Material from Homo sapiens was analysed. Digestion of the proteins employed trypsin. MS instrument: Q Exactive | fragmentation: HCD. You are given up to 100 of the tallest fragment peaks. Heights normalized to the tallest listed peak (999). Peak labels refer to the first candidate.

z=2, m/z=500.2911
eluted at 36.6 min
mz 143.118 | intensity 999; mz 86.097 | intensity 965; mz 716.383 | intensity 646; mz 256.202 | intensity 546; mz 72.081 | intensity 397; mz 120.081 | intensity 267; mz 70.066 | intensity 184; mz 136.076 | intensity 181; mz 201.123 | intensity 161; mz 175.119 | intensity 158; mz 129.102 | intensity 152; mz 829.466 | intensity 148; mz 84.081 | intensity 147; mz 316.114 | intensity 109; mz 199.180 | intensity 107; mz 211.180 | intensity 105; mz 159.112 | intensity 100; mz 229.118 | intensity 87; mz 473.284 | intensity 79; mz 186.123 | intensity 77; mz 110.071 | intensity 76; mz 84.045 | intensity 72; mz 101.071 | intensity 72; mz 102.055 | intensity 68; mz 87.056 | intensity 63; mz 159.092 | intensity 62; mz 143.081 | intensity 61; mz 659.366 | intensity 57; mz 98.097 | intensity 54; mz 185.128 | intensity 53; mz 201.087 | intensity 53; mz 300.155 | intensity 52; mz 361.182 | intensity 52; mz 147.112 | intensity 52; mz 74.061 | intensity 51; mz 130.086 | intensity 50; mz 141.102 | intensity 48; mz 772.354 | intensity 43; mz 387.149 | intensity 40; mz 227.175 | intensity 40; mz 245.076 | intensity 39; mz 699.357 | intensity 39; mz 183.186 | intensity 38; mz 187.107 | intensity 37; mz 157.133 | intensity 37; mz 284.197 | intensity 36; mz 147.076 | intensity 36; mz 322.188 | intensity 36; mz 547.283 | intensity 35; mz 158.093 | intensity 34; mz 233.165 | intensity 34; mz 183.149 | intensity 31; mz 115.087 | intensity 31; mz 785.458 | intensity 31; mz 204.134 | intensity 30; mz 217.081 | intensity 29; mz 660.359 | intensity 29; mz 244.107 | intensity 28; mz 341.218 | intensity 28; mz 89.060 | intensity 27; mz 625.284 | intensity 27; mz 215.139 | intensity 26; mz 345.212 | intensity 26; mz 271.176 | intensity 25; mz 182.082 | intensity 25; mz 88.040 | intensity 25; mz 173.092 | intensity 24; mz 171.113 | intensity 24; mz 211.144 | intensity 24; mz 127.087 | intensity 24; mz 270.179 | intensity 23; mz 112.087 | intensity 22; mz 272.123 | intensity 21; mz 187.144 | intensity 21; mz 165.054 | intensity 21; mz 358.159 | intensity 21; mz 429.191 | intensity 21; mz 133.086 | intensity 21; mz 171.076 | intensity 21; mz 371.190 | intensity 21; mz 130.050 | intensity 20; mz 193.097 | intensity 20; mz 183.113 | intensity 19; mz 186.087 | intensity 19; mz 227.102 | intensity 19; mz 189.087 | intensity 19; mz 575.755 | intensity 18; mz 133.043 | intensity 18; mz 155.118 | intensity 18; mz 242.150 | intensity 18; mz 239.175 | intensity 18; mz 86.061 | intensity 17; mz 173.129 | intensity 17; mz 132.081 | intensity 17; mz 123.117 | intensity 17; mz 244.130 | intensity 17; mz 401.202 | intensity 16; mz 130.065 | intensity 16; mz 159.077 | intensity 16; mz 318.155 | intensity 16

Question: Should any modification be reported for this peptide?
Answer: Yes, report carbamidomethylation on the N-terminus.

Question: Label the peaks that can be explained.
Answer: y1 = 175.119 | y4 = 473.284 | y5 = 659.366 | y6 = 716.383 | y7 = 829.466 | b1 = 171.113 | b2 = 284.197 | b3 = 341.218 | y1-NH3 = 158.093 | y2-NH3 = 271.176 | y6-NH3 = 699.357 | a1 = 143.118 | a2 = 256.202 | internal-GQ = 186.087 | internal-QI = 242.150 | internal-GW = 244.107 | internal-GWGQ = 429.191 | immonium Q-NH3 = 84.045 | immonium L/I = 86.097 | immonium Q = 101.071 | immonium R-NH3 = 112.087 | immonium W = 159.092

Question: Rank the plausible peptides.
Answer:
1. [Carbamidomethyl]-LIGWGQIR | 0.90

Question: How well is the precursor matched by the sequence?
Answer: Computed m/z 500.2904, giving +1.5 ppm error.